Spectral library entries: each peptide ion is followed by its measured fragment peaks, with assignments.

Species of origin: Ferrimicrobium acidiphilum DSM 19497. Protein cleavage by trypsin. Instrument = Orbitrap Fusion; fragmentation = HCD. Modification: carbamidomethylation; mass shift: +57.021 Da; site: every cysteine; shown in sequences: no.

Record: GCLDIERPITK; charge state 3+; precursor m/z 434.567
127.050 0.02
129.102 0.10 <y1-H2O>
130.086 0.09 <y1-NH3>
133.043 0.03 <imm C(cam)>
147.113 0.14 <y1>
156.011 0.04
173.389 0.04
183.113 0.04
184.006 0.04
190.065 0.15 <a2>
201.033 0.23
201.124 0.17 <internal LD-CO>
218.060 0.34 <b2>
229.100 0.02
229.119 0.09 <internal LD>
230.150 0.04 <y2-H2O>
240.135 0.04
246.128 0.10 <internal CL-CO>
248.161 0.15 <y2>
274.122 0.02 <internal CL>
307.704 0.03 <y5(2+)>
372.225 0.05 <y6(2+)>
409.558 0.04
409.891 0.05
415.561 0.12 <y10(3+)>
420.259 0.02
422.890 0.03
428.767 0.34 <y7(2+)>
458.298 0.07 <y4>
468.294 0.02 <internal RPIT>
477.277 0.02 <y8-H2O(2+)>
486.281 0.61 <y8(2+)>
514.265 0.03 <internal DIER>
533.818 0.04 <y9-H2O(2+)>
542.823 1.00 <y9(2+)>
597.346 0.03
609.372 0.03
614.400 0.08 <y5>
622.835 0.02 <y10(2+)>
623.339 0.02 <y10(2+) isotope>
627.348 0.05
692.411 0.02
696.406 0.05
710.420 0.04
724.401 0.08
725.419 0.07
728.429 0.02
743.443 0.25 <y6>
781.437 0.02
797.457 0.02
807.440 0.03
809.488 0.07
825.446 0.10
837.484 0.12
843.457 0.04
856.526 0.22 <y7>
894.512 0.03
910.535 0.04
920.518 0.04
938.531 0.10
953.544 0.03 <y8-H2O>
954.534 0.04 <y8-NH3>
956.539 0.04
971.552 0.28 <y8>
P(correct): 0.99

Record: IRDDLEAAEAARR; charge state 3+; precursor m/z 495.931
131.736 0.06
146.615 0.07
152.007 0.06
173.383 0.13
173.401 0.43
175.118 0.48 <y1>
193.172 0.07
206.923 0.07
237.151 0.46 <y4(2+)>
253.166 0.20 <b2-NH3>
264.174 0.08
270.193 0.15 <b2>
301.671 0.10 <y5(2+)>
337.193 0.12 <y6(2+)>
357.692 0.10
372.709 0.90 <y7(2+)>
385.226 0.11
407.213 0.09 <b7(2+)>
442.728 0.10 <b8(2+)>
447.635 0.09
452.560 0.09
456.269 0.21 <y4-NH3>
458.234 0.12 <y12(3+)>
473.298 0.21 <y4>
476.252 0.15
476.908 0.20
477.233 0.10
481.919 0.12
489.933 0.23 <parent-H2O(3+)>
490.257 0.76 <parent-NH3(3+)>
493.772 0.44 <y9(2+)>
500.246 0.46 <b4>
501.244 0.12
507.250 0.09 <b9(2+)>
551.286 0.24 <y10(2+)>
551.780 0.09
585.311 0.38 <y5-NH3>
599.796 0.09 <y11-H2O(2+)>
602.336 0.18 <y5>
608.800 0.78 <y11(2+)>
613.331 0.35 <b5>
639.808 0.09
656.339 0.82 <b12(2+)>
665.344 0.55
678.342 0.23 <y12-NH3(2+)>
714.374 0.12 <a6>
742.373 1.00 <b6>
813.412 0.48 <b7>
821.603 0.11
884.446 0.34 <b8>
1013.490 0.33 <b9>
P(correct): 0.99

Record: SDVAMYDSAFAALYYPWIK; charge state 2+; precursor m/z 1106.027
162.240 0.07
173.389 1.00
173.408 0.18
284.139 0.15 <internal PW>
302.135 0.25 <b3>
373.173 0.35 <b4>
504.215 0.20 <b5>
543.332 0.90 <y4>
706.393 0.37 <y5>
707.534 0.10
869.460 0.34 <y6>
908.948 0.13
982.540 0.27 <y7>
1053.582 0.43 <y8>
1124.616 0.30 <y9>
1271.682 0.58 <y10>
1326.847 0.11
1342.725 0.19 <y11>
1429.764 0.27 <y12>
1544.787 0.47 <y13>
1545.786 0.50 <y13 isotope>
1554.051 0.13
1707.848 0.44 <y14>
1838.885 0.12 <y15>
1839.887 0.17 <y15 isotope>
P(correct): 0.99

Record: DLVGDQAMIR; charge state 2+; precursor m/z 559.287
141.382 0.03
150.850 0.03
163.548 0.03
173.396 0.24
175.119 0.06 <y1>
191.672 0.03
201.124 0.45 <a2>
229.118 0.32 <b2>
283.166 0.04
288.203 0.03 <y2>
333.043 0.03
344.140 0.04
483.484 0.04
490.282 0.07 <y4>
524.300 0.04
577.427 0.05
618.342 0.22 <y5>
674.384 0.06
733.366 0.13 <y6>
734.378 0.05
787.397 0.06
790.391 1.00 <y7>
833.492 0.04
889.456 0.36 <y8>
P(correct): 0.99

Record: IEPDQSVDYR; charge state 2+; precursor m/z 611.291
112.050 0.13
113.900 0.07
133.615 0.08
173.383 0.47
173.403 0.75
177.654 0.09
215.139 0.46 <a2>
243.134 0.17 <b2>
243.188 0.11
338.184 0.57 <y2>
341.149 0.16 <internal PDQ>
490.230 0.74 <y8(2+)>
623.924 0.12
639.311 0.19 <y5>
642.274 0.21 <internal PDQSVD>
767.371 0.25 <y6>
882.400 0.38 <y7>
979.452 1.00 <y8>
P(correct): 0.99